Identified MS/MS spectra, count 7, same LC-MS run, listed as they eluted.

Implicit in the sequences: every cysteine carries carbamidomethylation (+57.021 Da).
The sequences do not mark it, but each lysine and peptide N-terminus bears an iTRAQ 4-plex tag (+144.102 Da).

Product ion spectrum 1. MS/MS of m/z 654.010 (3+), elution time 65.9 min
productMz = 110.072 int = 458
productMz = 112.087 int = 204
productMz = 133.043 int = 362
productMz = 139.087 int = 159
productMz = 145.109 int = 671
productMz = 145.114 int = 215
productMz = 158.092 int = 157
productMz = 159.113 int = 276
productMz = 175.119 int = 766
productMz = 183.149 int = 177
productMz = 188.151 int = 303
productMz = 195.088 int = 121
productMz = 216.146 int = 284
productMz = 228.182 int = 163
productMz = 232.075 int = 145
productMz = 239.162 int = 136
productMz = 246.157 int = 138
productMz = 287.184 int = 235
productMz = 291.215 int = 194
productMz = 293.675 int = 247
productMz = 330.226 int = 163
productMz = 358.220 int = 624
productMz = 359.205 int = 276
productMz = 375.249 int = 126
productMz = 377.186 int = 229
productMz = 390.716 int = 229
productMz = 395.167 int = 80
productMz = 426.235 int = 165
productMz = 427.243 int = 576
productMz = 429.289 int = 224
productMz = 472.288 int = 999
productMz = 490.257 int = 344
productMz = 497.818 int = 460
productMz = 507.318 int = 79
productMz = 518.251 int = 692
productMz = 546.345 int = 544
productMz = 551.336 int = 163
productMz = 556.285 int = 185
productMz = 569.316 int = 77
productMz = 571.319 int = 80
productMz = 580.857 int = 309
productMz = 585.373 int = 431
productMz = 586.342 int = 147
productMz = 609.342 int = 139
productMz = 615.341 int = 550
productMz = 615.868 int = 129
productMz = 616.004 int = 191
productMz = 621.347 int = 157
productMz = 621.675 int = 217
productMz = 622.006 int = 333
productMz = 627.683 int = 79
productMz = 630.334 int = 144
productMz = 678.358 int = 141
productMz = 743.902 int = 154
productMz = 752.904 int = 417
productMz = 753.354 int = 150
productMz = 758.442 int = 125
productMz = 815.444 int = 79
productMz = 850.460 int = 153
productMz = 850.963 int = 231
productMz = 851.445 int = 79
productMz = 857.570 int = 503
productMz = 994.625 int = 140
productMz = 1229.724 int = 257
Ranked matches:
* AAACPSS[+79.9663]PHKIPLSR	95%
Molecular formula: C76[13C]6H139N24[15N]2O25PS; Bonds covered: 10 of 14; Protein: SLIT-ROBO Rho GTPase-activating protein 3 (Srgap3, Q812A2); Neutral mass: 1959.008 Da
Peak identities:
  110.07 imm H
  112.09 imm R-NH3
  133.04 imm C(cam)
  145.11 intact tag
  158.09 y1-NH3+
  175.12 y1+
  188.15 a1+
  216.15 b1+
  232.08 internal AC
  287.18 b2+
  330.23 a3+
  358.22 b3+
  429.29 y6++
  472.29 y4+
  490.26 a4+
  497.82 y7++
  507.32 internal PHK
  518.25 b4+
  546.35 y8++
  580.86 y9-H3PO4++
  585.37 y5+
  621.35 prec-H3PO4+++
  857.57 y6+
  994.63 y7+

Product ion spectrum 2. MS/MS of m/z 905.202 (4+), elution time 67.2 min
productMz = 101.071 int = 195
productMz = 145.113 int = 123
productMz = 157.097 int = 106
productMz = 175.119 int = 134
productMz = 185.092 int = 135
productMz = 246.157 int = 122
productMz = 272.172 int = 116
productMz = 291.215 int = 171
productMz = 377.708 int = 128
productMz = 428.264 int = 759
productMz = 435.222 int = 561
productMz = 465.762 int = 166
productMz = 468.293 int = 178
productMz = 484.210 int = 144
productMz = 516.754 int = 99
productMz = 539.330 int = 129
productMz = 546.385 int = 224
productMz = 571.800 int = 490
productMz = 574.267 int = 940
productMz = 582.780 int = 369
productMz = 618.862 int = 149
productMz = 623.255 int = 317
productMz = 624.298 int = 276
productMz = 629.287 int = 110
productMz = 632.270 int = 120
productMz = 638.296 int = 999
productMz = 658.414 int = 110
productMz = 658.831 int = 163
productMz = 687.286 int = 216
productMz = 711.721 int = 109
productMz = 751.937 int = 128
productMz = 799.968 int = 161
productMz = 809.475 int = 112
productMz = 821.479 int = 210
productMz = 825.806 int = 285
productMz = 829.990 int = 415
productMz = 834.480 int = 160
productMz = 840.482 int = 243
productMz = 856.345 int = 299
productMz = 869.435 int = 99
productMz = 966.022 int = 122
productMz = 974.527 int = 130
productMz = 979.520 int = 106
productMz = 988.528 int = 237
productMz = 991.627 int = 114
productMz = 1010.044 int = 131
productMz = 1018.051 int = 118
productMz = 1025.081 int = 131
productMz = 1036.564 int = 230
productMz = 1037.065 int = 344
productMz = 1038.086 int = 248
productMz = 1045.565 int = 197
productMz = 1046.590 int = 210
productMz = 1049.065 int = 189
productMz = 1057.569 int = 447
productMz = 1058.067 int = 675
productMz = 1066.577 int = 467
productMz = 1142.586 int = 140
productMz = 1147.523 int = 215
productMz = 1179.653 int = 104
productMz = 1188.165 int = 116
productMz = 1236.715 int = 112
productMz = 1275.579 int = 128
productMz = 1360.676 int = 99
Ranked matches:
* ANRAS[+79.9663]QDYDQLPSSSDGSQAPARPPKPRPR	90%
Molecular formula: C143[13C]6H242N49[15N]2O52P; Bonds covered: 11 of 29; Protein: E3 ubiquitin-protein ligase CBL-B (Cblb, Q3TTA7); Neutral mass: 3616.779 Da
Peak identities:
  101.07 imm Q
  157.10 internal PS-CO
  175.12 y1+
  185.09 internal PS
  272.17 y2+
  377.71 b6-H3PO4++
  435.22 b7-H3PO4++
  484.21 b7++
  516.75 b8-H3PO4++
  574.27 b9-H3PO4++
  623.26 b9++
  638.30 b10-H3PO4++
  658.41 y10++
  687.29 b10++
  821.48 y14-NH3++
  829.99 y14++
  869.44 b7-H3PO4+
  966.02 y17-NH3++
  974.53 y17++
  991.63 y7+
  1018.05 y18++
  1057.57 y19-H2O++
  1058.07 y19-NH3++
  1066.58 y19++
  1147.52 b9-H3PO4+
  1275.58 b10-H3PO4+

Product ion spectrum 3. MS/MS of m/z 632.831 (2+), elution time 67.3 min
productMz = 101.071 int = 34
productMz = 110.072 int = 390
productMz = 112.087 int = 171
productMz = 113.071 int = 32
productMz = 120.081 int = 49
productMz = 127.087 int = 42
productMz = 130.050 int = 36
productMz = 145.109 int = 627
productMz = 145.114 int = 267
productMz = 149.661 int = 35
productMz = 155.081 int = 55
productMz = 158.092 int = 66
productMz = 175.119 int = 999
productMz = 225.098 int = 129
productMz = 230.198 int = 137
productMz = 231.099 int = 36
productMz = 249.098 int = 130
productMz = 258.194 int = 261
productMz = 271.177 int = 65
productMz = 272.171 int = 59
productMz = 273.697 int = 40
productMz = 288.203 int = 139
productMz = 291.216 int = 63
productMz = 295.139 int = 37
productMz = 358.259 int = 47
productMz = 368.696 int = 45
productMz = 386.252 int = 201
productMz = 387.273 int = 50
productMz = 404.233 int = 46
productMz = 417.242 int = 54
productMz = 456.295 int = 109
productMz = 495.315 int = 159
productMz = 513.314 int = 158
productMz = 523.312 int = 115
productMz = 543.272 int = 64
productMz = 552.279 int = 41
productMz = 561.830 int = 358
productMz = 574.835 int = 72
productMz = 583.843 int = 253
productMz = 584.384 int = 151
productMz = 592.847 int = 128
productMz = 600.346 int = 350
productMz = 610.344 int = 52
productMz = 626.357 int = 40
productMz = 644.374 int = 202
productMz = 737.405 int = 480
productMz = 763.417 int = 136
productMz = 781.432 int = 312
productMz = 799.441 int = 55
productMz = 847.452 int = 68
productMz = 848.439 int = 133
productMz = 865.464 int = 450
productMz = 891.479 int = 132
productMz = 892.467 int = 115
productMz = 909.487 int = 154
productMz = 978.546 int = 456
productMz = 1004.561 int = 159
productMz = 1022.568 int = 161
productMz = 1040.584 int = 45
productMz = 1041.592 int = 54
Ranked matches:
* LQHSTS[+79.9663]VLR	90%
* LQHST[+79.9663]SVLR	10%
The fragments leave the site open.
Molecular formula: C48[13C]3H90N16[15N]O18P; Bonds covered: 7 of 8; Protein: IQ motif and SEC7 domain-containing protein 1 (Iqsec1, Q8R0S2); Neutral mass: 1263.647 Da
Peak identities under the best match:
  101.07 imm Q
  110.07 imm H
  112.09 imm R-NH3
  145.11 intact tag
  158.09 y1-NH3+
  175.12 y1+
  230.20 a1+
  258.19 b1+
  271.18 y2-NH3+
  288.20 y2+
  358.26 a2+
  386.25 b2+
  387.27 y3+
  456.30 y4-H3PO4+
  495.32 a3+
  523.31 b3+
  583.84 prec-H3PO4++
  610.34 b4+
  644.37 y6-H3PO4+
  781.43 y7-H3PO4+
  909.49 y8-H3PO4+

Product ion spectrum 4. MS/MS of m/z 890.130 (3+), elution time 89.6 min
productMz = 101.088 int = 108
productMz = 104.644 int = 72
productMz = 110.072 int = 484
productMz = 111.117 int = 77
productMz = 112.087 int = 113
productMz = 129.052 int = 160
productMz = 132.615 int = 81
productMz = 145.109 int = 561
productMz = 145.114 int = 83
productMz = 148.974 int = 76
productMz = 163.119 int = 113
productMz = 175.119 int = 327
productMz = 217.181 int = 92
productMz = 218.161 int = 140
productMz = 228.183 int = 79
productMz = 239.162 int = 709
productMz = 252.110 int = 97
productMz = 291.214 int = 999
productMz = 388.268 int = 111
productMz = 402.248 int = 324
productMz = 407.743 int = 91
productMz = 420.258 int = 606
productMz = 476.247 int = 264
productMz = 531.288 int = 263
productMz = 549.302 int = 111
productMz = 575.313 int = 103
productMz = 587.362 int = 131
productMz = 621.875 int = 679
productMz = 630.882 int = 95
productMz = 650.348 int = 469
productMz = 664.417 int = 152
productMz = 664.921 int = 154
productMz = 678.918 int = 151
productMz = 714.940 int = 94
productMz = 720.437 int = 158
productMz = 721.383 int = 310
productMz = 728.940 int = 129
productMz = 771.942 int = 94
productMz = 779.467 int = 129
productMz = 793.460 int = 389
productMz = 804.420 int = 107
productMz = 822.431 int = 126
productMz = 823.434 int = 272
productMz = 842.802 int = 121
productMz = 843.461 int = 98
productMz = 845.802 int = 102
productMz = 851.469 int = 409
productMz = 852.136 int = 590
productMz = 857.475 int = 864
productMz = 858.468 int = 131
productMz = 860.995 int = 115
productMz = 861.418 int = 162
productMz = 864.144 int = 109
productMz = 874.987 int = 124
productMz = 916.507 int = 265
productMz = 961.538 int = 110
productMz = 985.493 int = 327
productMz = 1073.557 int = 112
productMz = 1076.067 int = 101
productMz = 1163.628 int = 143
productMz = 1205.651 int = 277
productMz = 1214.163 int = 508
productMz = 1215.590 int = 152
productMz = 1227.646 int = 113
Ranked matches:
* TTEVIRKGS[+79.9663]ITEYTATEEK	90%
* TTEVIRKGSIT[+79.9663]EYTATEEK	10%
The fragments leave the site open.
Molecular formula: C104[13C]9H191N27[15N]3O41P; Bonds covered: 11 of 18; Protein: BCL2/adenovirus E1B 19 kDa protein-interacting protein 2 (Bnip2, O54940); Neutral mass: 2667.368 Da
Peak identities under the best match:
  112.09 imm R-NH3
  145.11 intact tag
  218.16 a1+
  291.21 y1+
  402.25 y2-H2O+
  420.26 y2+
  476.25 b3+
  531.29 y3-H2O+
  549.30 y3+
  575.31 b4+
  587.36 b8++
  621.88 b9-H3PO4++
  650.35 y4+
  721.38 y5+
  728.94 b11-H3PO4++
  793.46 b12-H3PO4++
  804.42 y6-H2O+
  822.43 y6+
  857.48 prec-H3PO4+++
  874.99 b13-H3PO4++
  985.49 y7+
  1215.59 y9+

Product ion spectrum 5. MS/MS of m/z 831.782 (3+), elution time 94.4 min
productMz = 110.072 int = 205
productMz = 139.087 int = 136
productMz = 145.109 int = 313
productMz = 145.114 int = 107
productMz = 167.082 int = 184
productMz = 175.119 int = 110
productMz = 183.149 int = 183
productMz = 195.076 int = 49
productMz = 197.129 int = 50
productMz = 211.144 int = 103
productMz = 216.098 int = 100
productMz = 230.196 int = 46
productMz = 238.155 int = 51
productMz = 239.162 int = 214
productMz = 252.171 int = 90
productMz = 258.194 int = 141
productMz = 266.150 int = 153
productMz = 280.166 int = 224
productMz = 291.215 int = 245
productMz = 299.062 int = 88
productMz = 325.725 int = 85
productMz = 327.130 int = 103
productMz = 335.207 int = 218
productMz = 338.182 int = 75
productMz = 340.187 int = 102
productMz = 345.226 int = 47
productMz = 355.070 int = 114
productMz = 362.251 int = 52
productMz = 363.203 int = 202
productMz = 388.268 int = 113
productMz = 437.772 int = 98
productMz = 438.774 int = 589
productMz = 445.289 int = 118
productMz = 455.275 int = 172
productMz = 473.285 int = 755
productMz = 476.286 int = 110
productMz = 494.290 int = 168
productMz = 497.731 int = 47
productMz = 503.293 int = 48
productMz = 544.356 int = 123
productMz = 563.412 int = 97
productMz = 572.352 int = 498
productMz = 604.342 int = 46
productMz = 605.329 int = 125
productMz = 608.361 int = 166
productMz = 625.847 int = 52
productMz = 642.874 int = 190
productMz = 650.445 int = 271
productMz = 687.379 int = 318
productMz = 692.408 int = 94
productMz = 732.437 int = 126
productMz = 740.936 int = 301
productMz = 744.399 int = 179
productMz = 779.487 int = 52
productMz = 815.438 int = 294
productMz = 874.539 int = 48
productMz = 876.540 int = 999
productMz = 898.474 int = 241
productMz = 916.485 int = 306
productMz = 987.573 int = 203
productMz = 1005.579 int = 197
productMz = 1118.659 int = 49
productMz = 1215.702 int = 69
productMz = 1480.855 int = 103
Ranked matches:
* LSQVNGATPVS[+79.9663]PIEPESKK	99%
Molecular formula: C98[13C]9H182N26[15N]3O36P; Bonds covered: 12 of 18; Protein: Myb-binding protein 1A (Mybbp1a, Q7TPV4); Neutral mass: 2492.324 Da
Peak identities:
  145.11 intact tag
  183.15 internal PI-CO
  197.13 internal PV
  211.14 internal PI
  216.10 internal SQ
  230.20 a1+
  258.19 b1+
  291.22 y1+
  325.73 y3++
  340.19 internal PIE
  345.23 b2+
  438.77 y5++
  445.29 a3+
  455.28 b3-H2O+
  473.29 b3+
  494.29 y6-H2O++
  503.29 y6++
  544.36 a4+
  563.41 y2+
  572.35 b4+
  608.36 y8++
  642.87 y9-H3PO4++
  650.45 y3+
  692.41 y10-H3PO4++
  740.94 y11-H3PO4++
  779.49 y4+
  876.54 y5+
  898.47 b8-NH3+
  987.57 y6-H2O+
  1005.58 y6+
  1118.66 y7+
  1480.86 y11-H3PO4+

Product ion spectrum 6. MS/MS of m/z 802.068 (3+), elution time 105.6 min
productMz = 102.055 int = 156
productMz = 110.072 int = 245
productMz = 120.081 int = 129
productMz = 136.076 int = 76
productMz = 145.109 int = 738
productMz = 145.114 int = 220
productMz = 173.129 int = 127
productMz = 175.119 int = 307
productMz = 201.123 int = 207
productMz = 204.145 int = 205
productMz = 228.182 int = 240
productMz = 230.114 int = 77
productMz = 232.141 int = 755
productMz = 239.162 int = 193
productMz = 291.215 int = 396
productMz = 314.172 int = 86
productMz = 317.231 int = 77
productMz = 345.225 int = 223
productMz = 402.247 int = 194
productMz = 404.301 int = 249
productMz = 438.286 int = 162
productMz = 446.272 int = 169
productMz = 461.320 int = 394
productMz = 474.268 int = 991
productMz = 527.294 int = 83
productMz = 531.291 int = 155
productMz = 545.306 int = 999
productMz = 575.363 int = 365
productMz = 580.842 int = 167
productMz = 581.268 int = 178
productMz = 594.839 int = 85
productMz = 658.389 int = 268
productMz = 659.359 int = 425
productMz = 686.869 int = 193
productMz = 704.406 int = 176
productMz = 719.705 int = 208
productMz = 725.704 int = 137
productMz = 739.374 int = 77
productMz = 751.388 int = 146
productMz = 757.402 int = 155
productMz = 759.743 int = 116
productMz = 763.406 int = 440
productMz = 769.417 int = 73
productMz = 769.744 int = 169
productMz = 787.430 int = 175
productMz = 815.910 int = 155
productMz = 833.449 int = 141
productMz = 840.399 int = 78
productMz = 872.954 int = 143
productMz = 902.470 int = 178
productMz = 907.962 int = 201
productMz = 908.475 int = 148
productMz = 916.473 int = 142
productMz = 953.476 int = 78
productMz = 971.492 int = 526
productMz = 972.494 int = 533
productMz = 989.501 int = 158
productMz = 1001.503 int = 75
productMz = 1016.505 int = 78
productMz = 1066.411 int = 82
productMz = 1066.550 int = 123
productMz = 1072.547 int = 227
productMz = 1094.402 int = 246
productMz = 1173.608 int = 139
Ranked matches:
* SLEAIEEKESS[+79.9663]EENGKL	85%
* SLEAIEEKES[+79.9663]SEENGKL	15%
The fragments leave the site open.
Molecular formula: C90[13C]9H167N23[15N]3O40P; Bonds covered: 14 of 16; Protein: Inactive phospholipase C-like protein 1 (Plcl1, Q3USB7); Neutral mass: 2403.182 Da
Peak identities under the best match:
  102.06 imm E
  145.11 intact tag
  204.15 a1+
  232.14 b1+
  314.17 internal LEA
  317.23 a2+
  345.23 b2+
  402.25 internal EK
  404.30 y2+
  446.27 a3+
  461.32 y3+
  474.27 b3+
  527.29 b4-H2O+
  531.29 internal EEK
  545.31 b4+
  575.36 y4+
  594.84 b8++
  658.39 b5+
  659.36 b9++
  704.41 y5+
  787.43 b6+
  833.45 y6+
  902.47 y7-H3PO4+
  916.47 b7+
  989.50 y8-H3PO4+

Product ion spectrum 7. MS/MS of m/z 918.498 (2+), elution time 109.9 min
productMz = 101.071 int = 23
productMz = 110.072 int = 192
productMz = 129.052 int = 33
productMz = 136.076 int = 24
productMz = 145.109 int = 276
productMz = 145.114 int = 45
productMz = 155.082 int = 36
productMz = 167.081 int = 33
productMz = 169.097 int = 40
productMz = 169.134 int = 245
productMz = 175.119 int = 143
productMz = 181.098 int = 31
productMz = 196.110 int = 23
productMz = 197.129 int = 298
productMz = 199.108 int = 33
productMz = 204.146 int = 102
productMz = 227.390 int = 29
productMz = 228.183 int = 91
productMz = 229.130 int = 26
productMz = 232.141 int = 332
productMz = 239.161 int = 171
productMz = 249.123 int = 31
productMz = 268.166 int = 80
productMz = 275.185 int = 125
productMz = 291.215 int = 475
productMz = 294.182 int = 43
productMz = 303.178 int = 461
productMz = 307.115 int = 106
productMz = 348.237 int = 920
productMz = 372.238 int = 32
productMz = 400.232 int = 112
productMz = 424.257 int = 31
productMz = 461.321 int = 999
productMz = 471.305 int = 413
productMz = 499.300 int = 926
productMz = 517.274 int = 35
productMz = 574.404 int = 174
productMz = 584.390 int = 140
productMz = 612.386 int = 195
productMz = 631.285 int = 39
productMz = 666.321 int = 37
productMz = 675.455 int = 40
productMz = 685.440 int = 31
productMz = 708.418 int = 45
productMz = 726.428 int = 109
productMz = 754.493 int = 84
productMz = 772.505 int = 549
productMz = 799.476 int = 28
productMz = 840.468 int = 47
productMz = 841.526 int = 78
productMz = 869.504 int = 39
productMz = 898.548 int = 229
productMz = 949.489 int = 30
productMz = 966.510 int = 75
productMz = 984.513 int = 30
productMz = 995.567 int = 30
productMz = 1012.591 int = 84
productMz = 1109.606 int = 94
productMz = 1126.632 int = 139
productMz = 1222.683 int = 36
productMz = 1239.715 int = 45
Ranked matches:
* SAPVINNGS[+79.9663]PTILGK	99%
Molecular formula: C72[13C]6H135N20[15N]2O26P; Bonds covered: 13 of 14; Protein: Metastasis-associated protein MTA1 (Mta1, Q8K4B0); Neutral mass: 1834.981 Da
Peak identities:
  145.11 intact tag
  169.10 internal AP
  169.13 internal PV-CO
  181.10 internal PT-H2O
  197.13 internal PV
  199.11 internal PT
  204.15 a1+
  232.14 b1+
  268.17 internal APV
  275.19 a2+
  291.22 y1+
  303.18 b2+
  348.24 y2+
  372.24 a3+
  400.23 b3+
  424.26 internal PVIN
  461.32 y3+
  471.31 a4+
  499.30 b4+
  574.40 y4+
  584.39 a5+
  612.39 b5+
  675.46 y5+
  708.42 b6-H2O+
  726.43 b6+
  754.49 y6-H2O+
  772.51 y6+
  840.47 b7+
  841.53 y7-H3PO4+
  869.50 prec-H3PO4++
  898.55 y8-H3PO4+
  966.51 b9-H3PO4+
  1012.59 y9-H3PO4+
  1126.63 y10-H3PO4+
  1239.72 y11-H3PO4+

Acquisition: Biological source: Mus musculus. Recorded for this sample: material: primary astrocytes; extract: singly phosphorylated peptides; fraction: 2. Digested with trypsin. Mass spectrometer: Q Exactive.